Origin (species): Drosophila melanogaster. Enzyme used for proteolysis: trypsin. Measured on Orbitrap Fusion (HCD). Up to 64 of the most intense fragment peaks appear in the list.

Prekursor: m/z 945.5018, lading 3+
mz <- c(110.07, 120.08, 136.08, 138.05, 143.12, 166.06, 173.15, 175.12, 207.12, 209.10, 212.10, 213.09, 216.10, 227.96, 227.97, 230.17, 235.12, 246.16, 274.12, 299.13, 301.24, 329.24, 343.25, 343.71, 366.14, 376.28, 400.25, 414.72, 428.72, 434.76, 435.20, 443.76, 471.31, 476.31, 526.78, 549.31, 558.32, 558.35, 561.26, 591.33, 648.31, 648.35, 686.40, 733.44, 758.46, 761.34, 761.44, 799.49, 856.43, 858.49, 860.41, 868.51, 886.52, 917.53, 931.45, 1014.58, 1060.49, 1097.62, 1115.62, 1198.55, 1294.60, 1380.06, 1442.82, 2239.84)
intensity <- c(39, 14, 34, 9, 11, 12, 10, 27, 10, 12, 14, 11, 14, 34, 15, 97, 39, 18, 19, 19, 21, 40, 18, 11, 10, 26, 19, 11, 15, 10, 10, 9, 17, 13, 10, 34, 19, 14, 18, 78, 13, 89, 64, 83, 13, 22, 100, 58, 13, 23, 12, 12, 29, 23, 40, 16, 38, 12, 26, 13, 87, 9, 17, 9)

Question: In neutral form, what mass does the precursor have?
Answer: The m/z less the proton mass (1.00728), all multiplied by 3, is 2833.484 Da.

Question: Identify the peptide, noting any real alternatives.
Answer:
  [TMT6plex]-LQSQISQTLVNVPHEAVAEGEEAR (0.99)

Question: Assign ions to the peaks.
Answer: 110.07 [immonium H], 175.12 [y1+], 230.17 [whole tag], 246.16 [y2+], 343.25 [b1+], 435.20 [int PHEA], 471.31 [b2+], 558.35 [b3+], 561.26 [y5+], 686.40 [b4+], 761.34 [y7+], 799.49 [b5+], 860.41 [y8+], 868.51 [b6-H2O+], 886.52 [b6+], 931.45 [y9+], 1014.58 [b7+], 1060.49 [y10+], 1097.62 [b8-H2O+], 1115.62 [b8+], 1294.60 [y12+]

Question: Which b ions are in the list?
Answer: b1, b2, b3, b4, b5, b6, b7 and b8.

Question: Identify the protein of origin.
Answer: Ceramide transfer protein (cert, Q9Y128), residues 329 to 352.

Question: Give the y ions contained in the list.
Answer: y1, y2, y5, y7, y8, y9, y10 and y12.